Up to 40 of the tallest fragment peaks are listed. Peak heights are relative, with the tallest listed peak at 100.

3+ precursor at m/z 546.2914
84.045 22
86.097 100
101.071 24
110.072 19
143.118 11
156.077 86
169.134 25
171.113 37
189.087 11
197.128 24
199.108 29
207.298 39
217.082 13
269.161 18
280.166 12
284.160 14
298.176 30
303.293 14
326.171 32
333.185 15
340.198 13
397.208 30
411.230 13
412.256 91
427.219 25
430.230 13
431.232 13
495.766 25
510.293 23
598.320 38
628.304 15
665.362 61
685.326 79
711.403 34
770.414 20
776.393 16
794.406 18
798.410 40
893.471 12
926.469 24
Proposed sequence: RLNEDGLQLGEPPAK - fairly confident
PTMs: none
Elemental formula: C70H117N21O24
Monoisotopic mass: 1635.8580 Da
Intensity explained: 48%
Bonds covered: 6 of 14
Taxon: Mus musculus
Measured neutral mass: 1635.852 Da
Identified fragments: imm(L/I) = 86.097, y4+ = 412.256, b6+ = 685.326, b7+ = 798.410, y6+ = 598.320, y7+ = 711.403, y3-NH3+ = 298.176, internal LGEP = 397.208, imm(Q) = 101.071, b8+ = 926.469, imm(E-H2O) = 84.045, a7+ = 770.414, b5+ = 628.304, y8-H2O++ = 411.230

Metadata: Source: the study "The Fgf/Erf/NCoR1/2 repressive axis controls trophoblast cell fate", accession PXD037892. Species of origin: Mus musculus. Conditions of this sample: strain: TSGFP trophoblast stem cell line; material: trophoblast stem cells; genotype: Tbl1x-3xFlag overexpression; treatment: PD0325901; dose: 3 µM; extract: anti-FLAG co-immunoprecipitation of nuclear extract, on-bead digest; method: Q Exactive HF. Proteolysis: trypsin. MS2 fragmentation method: HCD.